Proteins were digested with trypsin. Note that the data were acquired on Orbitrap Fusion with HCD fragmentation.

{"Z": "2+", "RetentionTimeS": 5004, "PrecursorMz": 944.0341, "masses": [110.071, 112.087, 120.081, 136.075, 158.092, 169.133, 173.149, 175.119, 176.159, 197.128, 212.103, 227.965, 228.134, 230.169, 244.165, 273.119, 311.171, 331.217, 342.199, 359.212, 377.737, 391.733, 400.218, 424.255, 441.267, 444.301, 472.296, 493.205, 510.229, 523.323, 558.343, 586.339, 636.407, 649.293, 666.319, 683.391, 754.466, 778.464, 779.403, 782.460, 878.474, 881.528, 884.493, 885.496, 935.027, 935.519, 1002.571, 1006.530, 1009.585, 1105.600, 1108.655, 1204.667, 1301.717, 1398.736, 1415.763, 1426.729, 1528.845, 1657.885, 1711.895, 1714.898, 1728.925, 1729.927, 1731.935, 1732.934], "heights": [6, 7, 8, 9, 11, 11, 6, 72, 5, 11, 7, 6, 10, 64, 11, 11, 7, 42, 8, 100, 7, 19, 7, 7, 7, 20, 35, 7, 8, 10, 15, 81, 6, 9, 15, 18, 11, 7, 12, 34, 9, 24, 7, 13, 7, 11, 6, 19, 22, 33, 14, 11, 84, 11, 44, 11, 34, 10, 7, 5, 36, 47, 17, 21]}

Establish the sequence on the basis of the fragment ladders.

Neutral precursor mass: 1886.054 Da, from m/z 944.0341 at charge 2+.

Beginning at water plus a proton (19.018), read the y ions from the C-terminus:
y1 175.119: +156.101 = R
y(n) 510.229: +335.110 = residues left unassigned
y(n) 666.319: +156.090 = tentatively R, or G + V, order unknown
y(n) 779.403: +113.084 = L/I
y(n) 878.474: +99.071 = V
y(n) 1006.530: +128.056 = Q
y(n) 1105.600: +99.070 = V
y(n) 1204.667: +99.067 = V
y(n) 1301.717: +97.050 = P
y(n) 1415.763: +114.046 = N
y(n) 1528.845: +113.082 = L/I
MH+ - last y ion: 358.22 = E with the terminal +229.16

The b ladder begins at 1.007 (a proton) and is read from the N-terminus:
b1 359.212: +358.205 = E with the terminal +229.16
b2 472.296: +113.084 = L/I
b3 586.339: +114.043 = N
b4 683.391: +97.052 = P
b5 782.460: +99.069 = V
b6 881.528: +99.068 = V
b7 1009.585: +128.057 = Q
b8 1108.655: +99.070 = V

These steps get as far as [TMT6plex]-ELNPVVQVL(156.090 Da)(335.110 Da)R, leaving the gaps open. L stands for leucine or isoleucine, which have the same mass.

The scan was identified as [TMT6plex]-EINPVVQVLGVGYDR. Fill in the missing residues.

156.090 Da is GV, whose residues add up to 156.090.
335.110 Da is GYD, whose residues add up to 335.112.
Total: 1886.046 Da calculated, 1886.054 Da from the precursor.

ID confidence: confident, 99%
Assigned peaks: 175.119 y1; 510.229 y4; 666.319 y6; 779.403 y7; 878.474 y8; 1006.530 y9; 1105.600 y10; 1204.667 y11; 1301.717 y12; 1415.763 y13; 1528.845 y14; 359.212 b1; 472.296 b2; 586.339 b3; 683.391 b4; 782.460 b5; 881.528 b6; 1009.585 b7; 1108.655 b8; 158.092 y1-NH3; 273.119 y2-NH3; 493.205 y4-NH3; 649.293 y6-NH3; 1398.736 y13-NH3; 331.217 a1; 444.301 a2; 558.343 a3; 754.466 a5; 935.027 p-H2O²⁺; 935.519 p-NH3²⁺; 169.133 int. PV-CO; 197.128 int. PV; 212.103 int. NP; 228.134 int. IN; 311.171 int. NPV; 424.255 int. INPV; 523.323 int. PVVQV; 636.407 int. PVVQVL; 112.087 imm R-NH3; 136.075 imm Y; 230.169 tag ion